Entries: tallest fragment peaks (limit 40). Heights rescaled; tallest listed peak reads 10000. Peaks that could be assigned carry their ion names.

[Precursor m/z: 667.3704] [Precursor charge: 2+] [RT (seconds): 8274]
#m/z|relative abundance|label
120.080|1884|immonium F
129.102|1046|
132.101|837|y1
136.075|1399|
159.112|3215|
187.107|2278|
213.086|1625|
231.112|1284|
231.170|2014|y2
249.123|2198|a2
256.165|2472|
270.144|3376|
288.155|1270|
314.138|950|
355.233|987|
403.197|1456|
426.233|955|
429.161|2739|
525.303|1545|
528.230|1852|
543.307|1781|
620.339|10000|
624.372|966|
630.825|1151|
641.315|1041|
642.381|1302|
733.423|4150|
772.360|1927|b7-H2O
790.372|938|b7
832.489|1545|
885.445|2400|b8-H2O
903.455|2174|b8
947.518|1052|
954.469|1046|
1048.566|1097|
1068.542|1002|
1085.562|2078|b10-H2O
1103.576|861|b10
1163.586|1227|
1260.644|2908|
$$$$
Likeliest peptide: EFGDKVNLLSVL (90%)
Molecular formula: C61H100N14O19; Calculated mass: 1332.7289 Da; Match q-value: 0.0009; Termini: one end was not made by the enzyme; Residues whose order the peaks leave open: E1-N7, L9-S10

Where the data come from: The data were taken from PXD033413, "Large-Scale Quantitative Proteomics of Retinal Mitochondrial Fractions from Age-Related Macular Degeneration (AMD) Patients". Sample organism: Homo sapiens. Sample details: material: retinal pigment epithelium, organelle-enriched fraction; clinical group: early AMD (Minnesota Grading System stage 2). Proteins were proteolysed with trypsin. Acquisition instrument: Orbitrap Fusion Lumos.